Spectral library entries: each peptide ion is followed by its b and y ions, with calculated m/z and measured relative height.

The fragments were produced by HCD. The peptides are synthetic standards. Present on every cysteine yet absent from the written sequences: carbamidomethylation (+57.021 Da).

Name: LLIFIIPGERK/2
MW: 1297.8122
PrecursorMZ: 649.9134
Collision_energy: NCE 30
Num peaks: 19
147.113 3 y1
227.175 67 b2
293.669 2 y5^2
303.214 3 y2
340.259 27 b3
350.211 2 y6^2
406.753 2 y7^2
480.287 11 y8^2
487.328 32 b4
489.278 2 y4
536.829 19 y9^2
586.331 100 y5
593.371 5 y10^2
600.412 20 b5
699.415 57 y6
713.496 2 b6
812.499 46 y7
959.567 68 y8
1072.651 25 y9

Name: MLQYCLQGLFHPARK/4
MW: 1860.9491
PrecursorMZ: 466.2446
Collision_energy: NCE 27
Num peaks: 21
147.113 3 y1
236.156 2 y4^2
245.132 7 b2
304.685 11 y5^2
373.190 28 b3
378.219 13 y6^2
389.565 3 y10^3
434.761 6 y7^2
442.908 4 y11^3
463.272 100 y8^2
471.304 51 y4
527.301 42 y9^2
536.254 16 b4
583.843 26 y10^2
608.363 16 y5
663.859 7 y11^2
696.284 25 b5
745.390 7 y12^2
755.431 9 y6
809.368 4 b6
925.537 5 y8

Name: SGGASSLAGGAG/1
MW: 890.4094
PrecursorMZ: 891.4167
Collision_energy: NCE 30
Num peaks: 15
147.076 9 y2
202.082 14 b3
204.098 10 y3
261.119 29 y4
273.119 70 b4
332.156 51 y5
360.151 51 b5
445.241 67 y6
447.183 39 b6
532.273 100 y7
560.267 70 b7
631.305 74 b8
688.326 28 b9
745.348 36 b10
816.385 42 b11

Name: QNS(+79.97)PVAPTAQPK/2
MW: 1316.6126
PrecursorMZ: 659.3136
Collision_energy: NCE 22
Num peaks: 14
147.113 4 y1
243.109 8 b2
244.166 33 y2
372.224 7 y3
410.107 24 b3
454.764 6 y9^2
595.284 3 y11^2
606.228 7 b5
641.362 100 y6
677.265 11 b6
712.399 54 y7
908.520 33 y9
1074.462 4 b10
1075.518 9 y10

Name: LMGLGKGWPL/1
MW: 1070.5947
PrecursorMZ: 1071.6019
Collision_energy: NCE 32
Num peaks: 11
229.155 11 y2
245.132 7 b2
302.153 40 b3
415.237 12 b4
472.259 9 b5
600.354 37 b6
657.375 71 b7
827.477 5 y8
843.455 100 b8
940.507 5 b9
958.518 3 y9

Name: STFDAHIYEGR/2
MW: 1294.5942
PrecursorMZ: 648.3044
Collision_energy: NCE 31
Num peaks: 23
175.119 13 y1
189.087 32 b2
232.140 50 y2
336.155 1 b3
361.183 16 y3
387.698 46 y6^2
423.217 31 y7^2
451.182 16 b4
480.730 24 y8^2
522.219 6 b5
524.246 92 y4
554.265 63 y9^2
604.788 21 y10^2
637.330 100 y5
659.278 32 b6
772.362 16 b7
774.389 87 y6
845.426 54 y7
935.426 5 b8
960.453 63 y8
1064.468 6 b9
1107.522 39 y9
1208.569 1 y10

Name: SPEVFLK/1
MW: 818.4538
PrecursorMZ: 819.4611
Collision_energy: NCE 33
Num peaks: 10
147.113 32 y1
185.092 22 b2
260.197 31 y2
314.135 100 b3
407.265 74 y3
413.203 100 b4
506.334 41 y4
560.271 77 b5
673.356 23 b6
732.429 10 y6

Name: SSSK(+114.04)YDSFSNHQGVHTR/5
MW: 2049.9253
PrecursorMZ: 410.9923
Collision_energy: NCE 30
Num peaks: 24
175.071 63 b2
175.119 24 y1
207.116 61 y3^2
276.167 27 y2
278.816 10 y7^3
334.156 5 b5^2
345.841 10 y9^3
349.191 10 y6^2
394.864 23 y10^3
413.226 51 y3
417.720 60 y7^2
423.874 12 y11^3
462.217 8 y12^3
474.742 26 y8^2
512.294 12 y4
518.258 100 y9^2
569.315 81 y5
591.792 48 y10^2
626.294 9 y15^3
635.308 55 y11^2
692.821 35 y12^2
697.374 65 y6
774.353 13 y13^2
834.433 15 y7